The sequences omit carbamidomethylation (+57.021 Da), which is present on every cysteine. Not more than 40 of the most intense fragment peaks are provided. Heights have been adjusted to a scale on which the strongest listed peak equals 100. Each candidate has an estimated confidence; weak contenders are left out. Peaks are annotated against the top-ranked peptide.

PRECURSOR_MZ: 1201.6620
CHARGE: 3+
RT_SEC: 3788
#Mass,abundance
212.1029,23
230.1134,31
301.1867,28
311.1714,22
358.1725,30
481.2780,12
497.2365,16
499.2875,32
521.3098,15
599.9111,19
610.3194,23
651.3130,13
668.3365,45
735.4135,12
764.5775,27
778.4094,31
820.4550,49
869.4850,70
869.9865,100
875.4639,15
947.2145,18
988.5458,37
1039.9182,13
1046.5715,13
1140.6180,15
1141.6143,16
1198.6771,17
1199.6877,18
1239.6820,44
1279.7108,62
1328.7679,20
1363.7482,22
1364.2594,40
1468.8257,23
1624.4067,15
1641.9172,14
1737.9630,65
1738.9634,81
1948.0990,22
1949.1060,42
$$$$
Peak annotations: 301.1867 y3 +PGK, 499.2875 y5 +PT, 735.4135 y7 +HV, 1328.7679 y13, 1737.9630 y17, 869.4850 y17 2+, 1948.0990 y19 +PI, 230.1134 b2 +TQ, 358.1725 b3 +Q, 668.3365 b6 +PNV, 1046.5715 b10, 481.2780 y5-H2O, 212.1029 b2-H2O, 651.3130 b6-NH3, 311.1714 int PNV, 497.2365 int PPSSQ, 521.3098 int PNVPI, 610.3194 int PPSSQL, 869.9865 y17 2+ isotope, 1738.9634 y17 isotope, 1949.1060 y19 isotope
Plausible peptides:
  TQQPNVPIPAPPSSQLPIPPSQPAQLALHVPTPGK [fairly high]
Modifications: none; Formula: C164H264N44O47; Monoisotopic mass: 3601.9621 Da; Error: +0.6 ppm; Bonds covered: 10 of 34; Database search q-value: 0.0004; Source protein: E1A-binding protein p400 (EP400, Q96L91); Species: Homo sapiens; Measured neutral mass: 3601.964 Da; Residues the ladder does not order: T1-Q2, P4-V6, P7-A10, P11-L16, P17-I18, P19-Q22, P23-L28, H29-V30, P31-T32, P33-K35

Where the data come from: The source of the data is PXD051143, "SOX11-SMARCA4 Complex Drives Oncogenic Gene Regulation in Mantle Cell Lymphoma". The analysed material came from Homo sapiens. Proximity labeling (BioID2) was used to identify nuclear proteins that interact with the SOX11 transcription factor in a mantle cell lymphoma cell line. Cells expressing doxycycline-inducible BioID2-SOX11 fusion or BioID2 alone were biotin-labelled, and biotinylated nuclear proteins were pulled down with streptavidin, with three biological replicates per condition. Recorded for this sample: strain: JVM2; material: nuclear protein extract; genotype: BioID2-SOX11 fusion; treatment: doxycycline 0.1 ug/mL and biotin 50 uM; time: 24 h; extract: streptavidin pull-down of biotinylated proteins. Proteins were proteolysed with trypsin. Acquisition details: instrument Orbitrap Fusion Lumos, fragmentation HCD.